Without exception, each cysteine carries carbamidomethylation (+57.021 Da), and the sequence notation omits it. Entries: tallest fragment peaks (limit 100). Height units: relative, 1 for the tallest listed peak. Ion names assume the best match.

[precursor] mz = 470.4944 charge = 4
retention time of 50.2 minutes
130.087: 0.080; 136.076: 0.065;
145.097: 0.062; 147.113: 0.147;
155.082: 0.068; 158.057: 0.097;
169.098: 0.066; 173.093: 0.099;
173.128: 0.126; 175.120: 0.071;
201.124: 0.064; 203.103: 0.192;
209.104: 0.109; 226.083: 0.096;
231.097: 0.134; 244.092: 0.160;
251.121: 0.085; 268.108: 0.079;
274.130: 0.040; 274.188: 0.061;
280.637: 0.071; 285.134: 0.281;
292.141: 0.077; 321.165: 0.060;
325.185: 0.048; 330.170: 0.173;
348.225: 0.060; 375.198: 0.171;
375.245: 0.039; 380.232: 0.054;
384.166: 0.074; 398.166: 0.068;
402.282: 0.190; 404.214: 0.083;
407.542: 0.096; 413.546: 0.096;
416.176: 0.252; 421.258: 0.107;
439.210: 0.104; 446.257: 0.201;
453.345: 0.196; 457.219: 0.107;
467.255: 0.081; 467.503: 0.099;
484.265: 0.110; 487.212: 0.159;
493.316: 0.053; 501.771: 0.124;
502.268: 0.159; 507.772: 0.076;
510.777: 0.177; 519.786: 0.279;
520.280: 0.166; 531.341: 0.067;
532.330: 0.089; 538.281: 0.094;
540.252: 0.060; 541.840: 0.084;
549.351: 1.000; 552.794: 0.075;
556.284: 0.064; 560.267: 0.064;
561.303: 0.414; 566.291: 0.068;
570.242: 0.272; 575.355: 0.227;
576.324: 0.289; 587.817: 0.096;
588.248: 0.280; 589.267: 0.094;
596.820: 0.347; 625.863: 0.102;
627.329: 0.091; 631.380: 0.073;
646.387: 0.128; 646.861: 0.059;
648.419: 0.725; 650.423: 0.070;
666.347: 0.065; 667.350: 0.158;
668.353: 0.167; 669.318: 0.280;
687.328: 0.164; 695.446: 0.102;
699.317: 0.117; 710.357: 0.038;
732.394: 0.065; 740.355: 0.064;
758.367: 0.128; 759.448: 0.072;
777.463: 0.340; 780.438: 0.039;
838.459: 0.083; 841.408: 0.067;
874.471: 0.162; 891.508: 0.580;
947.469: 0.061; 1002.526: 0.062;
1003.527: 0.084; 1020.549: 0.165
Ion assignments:
147.113 → y1
402.282 → y3
549.351 → y4
648.419 → y5
777.463 → y6
891.508 → y7
446.257 → y7++
1020.549 → y8
510.777 → y8++
561.303 → y9++
596.820 → y10++
732.394 → y13++
416.176 → b3
487.212 → b4
687.328 → b6
758.367 → b7
130.087 → y1-NH3
531.341 → y4-H2O
532.330 → y4-NH3
759.448 → y6-H2O
380.232 → y6-H2O++
1003.527 → y8-NH3
501.771 → y8-H2O++
502.268 → y8-NH3++
587.817 → y10-H2O++
398.166 → b3-H2O
669.318 → b6-H2O
740.355 → b7-H2O
841.408 → b8-H2O
251.121 → a2
145.097 → AT-CO internal
155.082 → AT-H2O internal
173.093 → AT internal
173.128 → TV-CO internal
201.124 → TV internal
203.103 → TE-CO internal
209.104 → HA internal
226.083 → EN-H2O internal
231.097 → TE internal
244.092 → EN internal
285.134 → FH internal
457.219 → FHAT internal
Top candidate: MFHATVATENEVFRVK
Confidence in the match: confident, 99%
Next best: none in contention
Calculated mass: 1877.9458 Da; Error: +1.4 ppm; Share of listed intensity explained: 57%; Bond coverage: 11 of 15; From protein: Gamma-interferon-inducible protein 16 (IFI16, Q16666); Protein's organism: Homo sapiens; Observed mass: 1877.948 Da; Order not fixed by the main ion series: M1-H3, T5-V6, R14-V15

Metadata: The sample was taken from Homo sapiens. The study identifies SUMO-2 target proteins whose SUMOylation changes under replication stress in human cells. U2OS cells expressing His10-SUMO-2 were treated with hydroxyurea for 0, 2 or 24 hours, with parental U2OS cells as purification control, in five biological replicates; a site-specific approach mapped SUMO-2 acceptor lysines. Recorded for this sample: strain: U2OS; treatment: hydroxyurea; time: 24 h; extract: His10-SUMO-2 conjugate purification (denaturing). Cleaved with trypsin. The experiment used HCD for fragmentation.